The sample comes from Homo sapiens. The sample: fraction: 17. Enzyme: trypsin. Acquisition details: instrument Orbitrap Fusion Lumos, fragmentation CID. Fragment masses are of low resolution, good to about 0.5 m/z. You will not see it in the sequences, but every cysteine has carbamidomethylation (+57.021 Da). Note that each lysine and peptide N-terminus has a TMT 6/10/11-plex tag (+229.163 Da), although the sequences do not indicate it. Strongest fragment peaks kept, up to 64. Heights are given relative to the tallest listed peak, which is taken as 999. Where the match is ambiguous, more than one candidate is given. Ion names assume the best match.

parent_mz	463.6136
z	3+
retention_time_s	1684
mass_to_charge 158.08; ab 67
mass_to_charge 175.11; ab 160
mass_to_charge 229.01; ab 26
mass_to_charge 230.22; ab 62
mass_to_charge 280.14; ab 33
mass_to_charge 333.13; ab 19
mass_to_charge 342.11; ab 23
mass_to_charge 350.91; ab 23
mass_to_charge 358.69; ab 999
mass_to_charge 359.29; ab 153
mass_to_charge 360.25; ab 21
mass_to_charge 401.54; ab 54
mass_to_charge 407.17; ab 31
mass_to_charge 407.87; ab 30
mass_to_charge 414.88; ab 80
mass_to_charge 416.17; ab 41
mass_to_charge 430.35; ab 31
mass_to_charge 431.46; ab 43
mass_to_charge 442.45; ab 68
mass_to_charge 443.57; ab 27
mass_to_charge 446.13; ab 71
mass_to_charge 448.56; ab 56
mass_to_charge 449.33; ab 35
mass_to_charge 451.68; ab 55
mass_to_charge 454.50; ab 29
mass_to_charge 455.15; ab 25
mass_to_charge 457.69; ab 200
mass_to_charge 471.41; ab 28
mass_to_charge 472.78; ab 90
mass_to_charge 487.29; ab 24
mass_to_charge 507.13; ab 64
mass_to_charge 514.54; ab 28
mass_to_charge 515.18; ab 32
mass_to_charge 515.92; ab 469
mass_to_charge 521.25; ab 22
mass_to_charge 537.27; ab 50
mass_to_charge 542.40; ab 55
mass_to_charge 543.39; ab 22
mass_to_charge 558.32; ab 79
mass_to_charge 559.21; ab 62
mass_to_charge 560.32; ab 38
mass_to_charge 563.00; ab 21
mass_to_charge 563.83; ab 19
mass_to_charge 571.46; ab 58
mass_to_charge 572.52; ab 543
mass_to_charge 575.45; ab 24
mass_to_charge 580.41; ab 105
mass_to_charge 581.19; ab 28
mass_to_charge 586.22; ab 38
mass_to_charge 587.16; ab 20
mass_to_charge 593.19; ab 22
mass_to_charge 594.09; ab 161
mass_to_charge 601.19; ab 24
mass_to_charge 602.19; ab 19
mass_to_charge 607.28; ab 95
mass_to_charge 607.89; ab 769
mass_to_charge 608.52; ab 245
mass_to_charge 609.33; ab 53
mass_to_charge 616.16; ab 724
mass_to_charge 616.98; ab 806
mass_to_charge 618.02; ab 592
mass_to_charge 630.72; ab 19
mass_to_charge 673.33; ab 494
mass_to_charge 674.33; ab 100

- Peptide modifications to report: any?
  None to report.

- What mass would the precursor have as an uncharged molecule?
  It is 1387.819 Da, since (m/z − 1.00728) × 3 gives that value.

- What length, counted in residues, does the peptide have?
  Length: 8 residues.

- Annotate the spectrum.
  175.11 = y1; 358.69 = y4^2+; 457.69 = precursor-H2O^3+; 487.29 = b2; 515.92 = b5^2+ or y7^2+; 558.32 = b3; 572.52 = b6^2+; 607.89 = b7^2+; 673.33 = b4; 674.33 = b4 isotope

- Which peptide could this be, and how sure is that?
  EQADKLAR (0.99)